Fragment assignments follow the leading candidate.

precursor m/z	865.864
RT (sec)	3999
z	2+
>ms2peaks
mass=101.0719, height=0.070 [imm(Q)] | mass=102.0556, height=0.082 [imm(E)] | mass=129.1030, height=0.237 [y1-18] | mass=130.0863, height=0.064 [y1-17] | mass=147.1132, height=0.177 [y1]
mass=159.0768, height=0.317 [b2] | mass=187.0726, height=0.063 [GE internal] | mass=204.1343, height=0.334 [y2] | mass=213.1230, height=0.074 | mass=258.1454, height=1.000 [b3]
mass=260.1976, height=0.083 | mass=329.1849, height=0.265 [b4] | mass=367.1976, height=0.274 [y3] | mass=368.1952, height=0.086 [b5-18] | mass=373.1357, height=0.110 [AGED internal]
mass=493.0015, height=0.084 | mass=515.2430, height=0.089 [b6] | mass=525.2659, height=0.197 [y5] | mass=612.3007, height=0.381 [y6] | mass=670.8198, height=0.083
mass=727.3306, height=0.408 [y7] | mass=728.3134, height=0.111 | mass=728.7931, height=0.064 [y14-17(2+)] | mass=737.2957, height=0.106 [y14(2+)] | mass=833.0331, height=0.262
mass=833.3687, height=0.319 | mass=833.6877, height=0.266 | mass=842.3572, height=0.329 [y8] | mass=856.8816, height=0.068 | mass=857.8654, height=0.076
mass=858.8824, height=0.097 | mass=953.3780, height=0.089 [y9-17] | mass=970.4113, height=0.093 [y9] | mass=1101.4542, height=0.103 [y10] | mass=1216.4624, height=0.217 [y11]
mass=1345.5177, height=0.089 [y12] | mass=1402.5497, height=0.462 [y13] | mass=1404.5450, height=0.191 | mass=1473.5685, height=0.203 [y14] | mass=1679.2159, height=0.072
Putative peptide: TGVAGEDMQDN[Deamidated]SGTYGK
Chance of being right: 0.99
Modifications: deamidation on N11; Monoisotopic mass: 1729.7101 Da; Matched intensity: 77%; Bond coverage: 14 of 16; Protein: Protein kinase C delta type (PRKCD, Q05655); Position in protein: 320-336; Measured neutral mass: 1729.713 Da

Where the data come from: The material is from Homo sapiens. Sample conditions: material: prostate tissue (FFPE radical prostatectomy); extract: whole cell protein extract, SAX fractionated; method: Super-SILAC spike-in reference, Q Exactive. The peptides come from proteins digested with trypsin. The technique used to fragment the peptides was HCD.